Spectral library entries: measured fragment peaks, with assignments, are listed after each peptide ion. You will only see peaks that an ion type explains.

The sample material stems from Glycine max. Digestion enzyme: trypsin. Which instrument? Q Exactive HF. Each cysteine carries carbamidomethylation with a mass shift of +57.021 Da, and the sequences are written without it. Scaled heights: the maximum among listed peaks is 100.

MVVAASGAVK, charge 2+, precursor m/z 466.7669
72.082 <69> = immonium V
84.081 <68> = immonium K-NH3
101.108 <3> = immonium K
104.053 <44> = immonium M
129.102 <62> = y1-H2O+
130.086 <12> = y1-NH3+
147.112 <24> = y1+
203.121 <100> = a2+
216.098 <9> = ASG internal
231.116 <33> = b2+
246.181 <9> = y2+
258.145 <6> = y6-NH3++
330.180 <3> = b3+
461.271 <8> = y5+
532.306 <12> = y6+
603.341 <26> = y7+
702.414 <26> = y8+
801.474 <6> = y9+
Confidence: 99%